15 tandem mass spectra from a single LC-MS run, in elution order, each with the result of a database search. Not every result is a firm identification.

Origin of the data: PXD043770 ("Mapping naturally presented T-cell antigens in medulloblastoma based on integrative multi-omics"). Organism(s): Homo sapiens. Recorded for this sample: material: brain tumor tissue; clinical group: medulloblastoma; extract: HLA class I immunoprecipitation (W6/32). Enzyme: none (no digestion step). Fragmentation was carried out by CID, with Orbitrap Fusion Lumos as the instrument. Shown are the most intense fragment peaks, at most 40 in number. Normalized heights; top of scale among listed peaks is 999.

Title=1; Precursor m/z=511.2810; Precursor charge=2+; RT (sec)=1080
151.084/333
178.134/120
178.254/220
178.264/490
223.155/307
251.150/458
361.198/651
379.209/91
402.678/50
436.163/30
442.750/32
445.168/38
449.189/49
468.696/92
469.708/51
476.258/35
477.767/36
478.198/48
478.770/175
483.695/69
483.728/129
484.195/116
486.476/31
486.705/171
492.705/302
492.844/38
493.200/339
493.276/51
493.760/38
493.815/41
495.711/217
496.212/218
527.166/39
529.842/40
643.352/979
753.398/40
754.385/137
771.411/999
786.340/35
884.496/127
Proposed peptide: HIQPGTVNR
Confidence: 0.90
Mods: none; Molecular formula: C43H72N16O13; Monoisotopic mass: 1020.5465 Da; Neutral mass: 1020.547 Da; Order not fixed by the main ion series: G5-R9
Explained peaks: y7 (771.411), y6 (643.352), b3-H2O (361.198), b2 (251.150), a2 (223.155), y7-NH3 (754.385), y8 (884.496), b3 (379.209), y7-H2O (753.398), b4 (476.258), y8 2+ (442.750)

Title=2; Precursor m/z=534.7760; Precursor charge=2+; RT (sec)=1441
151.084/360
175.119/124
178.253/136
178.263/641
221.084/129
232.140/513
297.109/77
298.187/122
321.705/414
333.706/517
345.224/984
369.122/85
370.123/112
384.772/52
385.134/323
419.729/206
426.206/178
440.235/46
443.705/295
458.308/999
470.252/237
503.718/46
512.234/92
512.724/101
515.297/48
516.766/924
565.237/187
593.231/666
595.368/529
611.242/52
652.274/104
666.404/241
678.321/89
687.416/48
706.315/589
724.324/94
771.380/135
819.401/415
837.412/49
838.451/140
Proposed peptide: ETGDAHIIGR
Confidence: 0.99
Mods: none; Molecular formula: C44H73N15O16; Monoisotopic mass: 1067.5360 Da; Neutral mass: 1067.537 Da; Order not fixed by the main ion series: G3-D4
Explained peaks: y4 (458.308), y3 (345.224), b6-H2O (593.231), b7-H2O (706.315), y5 (595.368), y6 2+ (333.706), y2 (232.140), b8-H2O (819.401), b4-H2O (385.134), y6 (666.404), y9 2+ (470.252), y8 2+ (419.729), y8 (838.451), y1 (175.119), y5 2+ (298.187), b7 (724.324), b6 (611.242), b8 (837.412)

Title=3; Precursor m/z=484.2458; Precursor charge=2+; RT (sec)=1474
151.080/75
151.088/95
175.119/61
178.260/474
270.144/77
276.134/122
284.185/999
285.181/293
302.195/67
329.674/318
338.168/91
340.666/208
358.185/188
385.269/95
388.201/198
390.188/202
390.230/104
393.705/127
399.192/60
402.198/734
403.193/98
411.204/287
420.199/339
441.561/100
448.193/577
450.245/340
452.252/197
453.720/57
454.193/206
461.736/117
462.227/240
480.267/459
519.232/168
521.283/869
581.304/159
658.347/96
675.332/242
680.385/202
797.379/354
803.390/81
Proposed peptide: VASEVRSGY
Confidence: 0.65
Other possibilities: AVTDLASHPG (prob. 0.05)
Neutral mass: 966.477 Da
Explained peaks (first sequence): y7 (797.379), y7-H2O 2+ (390.188), y5 (581.304), b8 2+ (393.705), y7 2+ (399.192)

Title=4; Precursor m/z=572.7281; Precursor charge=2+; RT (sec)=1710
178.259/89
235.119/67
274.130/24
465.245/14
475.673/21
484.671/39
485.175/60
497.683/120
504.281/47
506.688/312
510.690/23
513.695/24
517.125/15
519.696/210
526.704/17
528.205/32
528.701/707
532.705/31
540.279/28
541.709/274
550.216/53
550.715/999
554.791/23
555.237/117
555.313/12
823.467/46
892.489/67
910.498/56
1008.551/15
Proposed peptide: not identified
Neutral mass: 1143.442 Da

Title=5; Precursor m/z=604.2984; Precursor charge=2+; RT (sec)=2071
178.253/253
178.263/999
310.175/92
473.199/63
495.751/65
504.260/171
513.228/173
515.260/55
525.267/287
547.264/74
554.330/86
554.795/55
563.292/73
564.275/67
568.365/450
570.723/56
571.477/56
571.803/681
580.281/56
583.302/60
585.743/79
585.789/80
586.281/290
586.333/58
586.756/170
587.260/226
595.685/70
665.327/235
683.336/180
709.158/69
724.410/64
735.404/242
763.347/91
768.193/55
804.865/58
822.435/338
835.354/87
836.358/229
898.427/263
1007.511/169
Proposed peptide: AEGQSPLSQKY
Confidence: 0.80
Neutral mass: 1206.582 Da
Explained peaks: y7 (822.435), y4 (525.267), b9 (898.427), y6 (735.404), b7-H2O (665.327), b7 (683.336), y9 2+ (504.260), y9 (1007.511), y2 (310.175), internal PLSQK (554.330), y9-NH3 2+ (495.751), b5 (473.199)

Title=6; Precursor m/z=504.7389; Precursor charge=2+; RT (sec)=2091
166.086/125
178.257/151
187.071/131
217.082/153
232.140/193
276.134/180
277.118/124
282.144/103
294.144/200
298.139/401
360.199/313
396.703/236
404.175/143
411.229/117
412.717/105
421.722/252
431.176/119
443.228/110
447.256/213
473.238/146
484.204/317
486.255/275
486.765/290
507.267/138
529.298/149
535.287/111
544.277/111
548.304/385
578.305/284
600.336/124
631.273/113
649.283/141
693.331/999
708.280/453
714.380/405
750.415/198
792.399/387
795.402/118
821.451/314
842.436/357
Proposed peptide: DTVDAFQGR
Confidence: 0.99
Mods: none; Molecular formula: C42H65N13O16; Monoisotopic mass: 1007.4672 Da; Neutral mass: 1007.463 Da; Order not fixed by the main ion series: D1-T2, G8-R9
Explained peaks: y6 (693.331), b3-H2O (298.139), y7 (792.399), b5-H2O (484.204), y3 (360.199), y5 (578.305), y7 2+ (396.703), y2 (232.140), internal FQ (276.134), b2 (217.082), b6 (649.283), y4 (507.267), b4 (431.176), b6-H2O (631.273)
Likely also present: GEASKLQQF/2 at m/z 504.26, with y1 (166.086), b2 (187.071), y2 (294.144), b5 (473.238), y4 (535.287), b7 (714.380), y6 (750.415), y7 (821.451), b8 (842.436)

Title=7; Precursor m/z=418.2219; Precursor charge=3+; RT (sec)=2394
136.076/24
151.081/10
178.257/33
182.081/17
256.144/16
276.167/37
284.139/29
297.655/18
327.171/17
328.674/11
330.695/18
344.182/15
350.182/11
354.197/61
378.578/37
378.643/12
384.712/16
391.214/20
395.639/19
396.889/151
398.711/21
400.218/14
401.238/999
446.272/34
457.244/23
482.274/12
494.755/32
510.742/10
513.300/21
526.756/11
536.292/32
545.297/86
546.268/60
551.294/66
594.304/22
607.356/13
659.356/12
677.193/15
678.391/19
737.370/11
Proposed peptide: RLM[Oxidation]ELHFKY
Confidence: 0.90
Mods: oxidation on M3; Molecular formula: C58H89N15O14S; Monoisotopic mass: 1251.6434 Da; Neutral mass: 1251.644 Da; Order not fixed by the main ion series: R1-E4, F7-K8
Explained peaks: prec-CH4SO 3+ (396.889), y5 2+ (354.197), b4 (546.268), b8 2+ (536.292), imm. Y (136.076), y3 (457.244), y4 (594.304), b6 2+ (398.711), y4 2+ (297.655), y1 (182.081), b4-CH4SO (482.274), b5 (659.356)

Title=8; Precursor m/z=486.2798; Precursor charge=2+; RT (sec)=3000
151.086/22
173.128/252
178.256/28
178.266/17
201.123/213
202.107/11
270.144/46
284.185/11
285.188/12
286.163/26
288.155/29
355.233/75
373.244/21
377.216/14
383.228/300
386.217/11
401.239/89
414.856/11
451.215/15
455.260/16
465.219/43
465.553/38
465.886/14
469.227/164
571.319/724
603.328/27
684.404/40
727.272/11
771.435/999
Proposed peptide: TVSIPGLER
Confidence: 0.90
Mods: none; Molecular formula: C42H74N12O14; Monoisotopic mass: 970.5447 Da; Neutral mass: 970.545 Da; Order not fixed by the main ion series: T1-V2, P5-R9
Explained peaks: y7 (771.435), y5 (571.319), b4-H2O (383.228), a2 (173.128), b2 (201.123), b4 (401.239), b3-H2O (270.144), y6 (684.404), b3 (288.155), y5 2+ (286.163), a4 (373.244), y7-H2O 2+ (377.216), y7 2+ (386.217)

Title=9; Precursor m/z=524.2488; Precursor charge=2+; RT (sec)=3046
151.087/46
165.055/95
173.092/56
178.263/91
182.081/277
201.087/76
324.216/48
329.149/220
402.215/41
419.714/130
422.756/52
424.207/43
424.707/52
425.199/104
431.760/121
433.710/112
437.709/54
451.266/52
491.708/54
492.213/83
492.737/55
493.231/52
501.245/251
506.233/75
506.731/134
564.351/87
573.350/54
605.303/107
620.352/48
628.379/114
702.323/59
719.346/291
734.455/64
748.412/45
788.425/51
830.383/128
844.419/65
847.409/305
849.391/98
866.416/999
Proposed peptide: AEGPHINFY
Confidence: 0.99
Mods: none; Molecular formula: C49H66N12O14; Monoisotopic mass: 1046.4821 Da; Neutral mass: 1046.483 Da; Order not fixed by the main ion series: A1-E2, G3-I6
Explained peaks: b8 (866.416), y7 (847.409), b7 (719.346), y1 (182.081), y2 (329.149), y7-NH3 (830.383), b8 2+ (433.710), b6 (605.303), b8-NH3 2+ (425.199), b8-NH3 (849.391), b2 (201.087), b7-NH3 (702.323), a2 (173.092), b8-H2O 2+ (424.707), y7 2+ (424.207)

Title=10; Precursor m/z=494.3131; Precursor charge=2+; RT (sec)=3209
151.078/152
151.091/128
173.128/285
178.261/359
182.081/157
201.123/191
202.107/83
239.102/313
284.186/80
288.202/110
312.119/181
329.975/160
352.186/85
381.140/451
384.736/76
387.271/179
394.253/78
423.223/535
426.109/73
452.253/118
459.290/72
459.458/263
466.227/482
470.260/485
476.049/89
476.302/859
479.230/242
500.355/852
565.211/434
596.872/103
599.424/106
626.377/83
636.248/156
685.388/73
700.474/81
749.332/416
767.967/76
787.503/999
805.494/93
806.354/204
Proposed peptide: TVSSLIIVR
Confidence: 0.45
Other possibilities: LSSTVLIVR (prob. 0.35)
Neutral mass: 986.612 Da
Explained peaks (first sequence): y7 (787.503), y4 (500.355), b5-H2O (470.260), a2 (173.128), b2 (201.123), y3 (387.271), y6 (700.474), y7 2+ (394.253)

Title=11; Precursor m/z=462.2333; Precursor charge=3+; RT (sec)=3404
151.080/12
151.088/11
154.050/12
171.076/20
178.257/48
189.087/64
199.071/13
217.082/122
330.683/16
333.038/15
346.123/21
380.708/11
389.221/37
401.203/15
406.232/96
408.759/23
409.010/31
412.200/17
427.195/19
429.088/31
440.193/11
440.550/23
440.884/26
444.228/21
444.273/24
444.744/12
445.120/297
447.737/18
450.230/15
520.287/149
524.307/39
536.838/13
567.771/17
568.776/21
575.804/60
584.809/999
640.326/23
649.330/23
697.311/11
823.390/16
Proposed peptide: SEELDGLFRRY
Confidence: 0.90
Mods: none; Molecular formula: C61H93N17O20; Monoisotopic mass: 1383.6783 Da; Neutral mass: 1383.678 Da; Order not fixed by the main ion series: L4-D5, G6-Y11
Explained peaks: y9 2+ (584.809), y8 2+ (520.287), b2 (217.082), y6 2+ (406.232), a2 (189.087), y9-H2O 2+ (575.804), y10-H2O 2+ (640.326), y10 2+ (649.330), b3 (346.123), b2-H2O (199.071)

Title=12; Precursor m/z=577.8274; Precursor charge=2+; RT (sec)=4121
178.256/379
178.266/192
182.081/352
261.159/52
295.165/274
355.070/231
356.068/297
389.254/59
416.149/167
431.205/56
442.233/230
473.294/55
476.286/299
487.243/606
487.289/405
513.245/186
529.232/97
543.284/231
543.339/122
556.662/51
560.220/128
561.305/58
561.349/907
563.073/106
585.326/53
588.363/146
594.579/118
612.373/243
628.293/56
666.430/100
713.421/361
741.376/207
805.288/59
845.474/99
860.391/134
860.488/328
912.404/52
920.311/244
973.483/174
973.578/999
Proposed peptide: KLQELTFLY
Confidence: 0.99
Mods: none; Molecular formula: C56H87N11O15; Monoisotopic mass: 1153.6383 Da; Neutral mass: 1153.640 Da; Order not fixed by the main ion series: K1-L5
Explained peaks: b8 (973.578), b8 2+ (487.289), b6 (713.421), y1 (182.081), b7 (860.488), y2 (295.165), b5 (612.373), y4 (543.284), y3 (442.233)

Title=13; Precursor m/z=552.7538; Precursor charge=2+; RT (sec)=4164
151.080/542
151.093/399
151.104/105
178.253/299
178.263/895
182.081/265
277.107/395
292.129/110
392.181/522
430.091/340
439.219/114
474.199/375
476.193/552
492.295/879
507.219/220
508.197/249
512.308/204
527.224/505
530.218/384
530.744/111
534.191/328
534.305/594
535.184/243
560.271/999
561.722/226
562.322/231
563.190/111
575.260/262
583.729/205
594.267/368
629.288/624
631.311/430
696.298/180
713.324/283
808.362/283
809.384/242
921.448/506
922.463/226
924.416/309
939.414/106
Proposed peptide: GEWTAPAPEF
Confidence: 0.90
Mods: none; Molecular formula: C52H69N11O16; Monoisotopic mass: 1103.4924 Da; Neutral mass: 1103.493 Da; Order not fixed by the main ion series: G1-T4, P6-A7, P8-E9
Explained peaks: y5 (560.271), y3 (392.181), b5-H2O (527.224), y6 (631.311), b4 (474.199), b7 (713.324), b9 (939.414)
Likely also present: ALIDVFHQY/2 at m/z 553.29, with y1 (182.081), b5 (512.308), y4 (594.267), y6 (808.362), y7 (921.448)

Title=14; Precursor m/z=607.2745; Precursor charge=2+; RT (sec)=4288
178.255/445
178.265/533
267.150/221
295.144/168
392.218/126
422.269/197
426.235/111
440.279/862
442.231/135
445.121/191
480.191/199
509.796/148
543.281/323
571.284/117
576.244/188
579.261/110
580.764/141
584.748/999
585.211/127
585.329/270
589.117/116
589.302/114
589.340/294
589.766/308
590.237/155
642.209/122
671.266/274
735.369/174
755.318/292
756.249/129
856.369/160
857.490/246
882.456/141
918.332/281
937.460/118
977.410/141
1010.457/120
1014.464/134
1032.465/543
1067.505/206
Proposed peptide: YYGTGETFLY
Confidence: 0.90
Mods: none; Molecular formula: C59H76N10O18; Monoisotopic mass: 1212.5339 Da; Neutral mass: 1212.534 Da; Order not fixed by the main ion series: Y1-E6, F8-L9
Explained peaks: b9 (1032.465), y4 (543.281), b6 (671.266), y3 (442.231), b9-H2O (1014.464)

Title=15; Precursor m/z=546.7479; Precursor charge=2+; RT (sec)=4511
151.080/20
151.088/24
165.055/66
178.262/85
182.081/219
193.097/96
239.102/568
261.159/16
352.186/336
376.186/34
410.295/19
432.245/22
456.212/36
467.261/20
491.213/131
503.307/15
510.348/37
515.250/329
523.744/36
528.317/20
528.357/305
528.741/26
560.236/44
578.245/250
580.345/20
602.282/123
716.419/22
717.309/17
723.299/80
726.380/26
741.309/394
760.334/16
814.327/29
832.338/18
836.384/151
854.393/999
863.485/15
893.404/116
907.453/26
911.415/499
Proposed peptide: IFDDSYLGY
Confidence: 0.99
Mods: none; Molecular formula: C52H69N9O17; Monoisotopic mass: 1091.4811 Da; Neutral mass: 1091.481 Da; Order not fixed by the main ion series: I1-F2
Explained peaks: b7 (854.393), y2 (239.102), b8 (911.415), b6 (741.309), y3 (352.186), y4 (515.250), b5 (578.245), y1 (182.081), b7-H2O (836.384), b4 (491.213), y5 (602.282), b8-H2O (893.404), b6-H2O (723.299), b5-H2O (560.236), b3 (376.186), y7-H2O (814.327), y7 (832.338), y6 (717.309), b2 (261.159)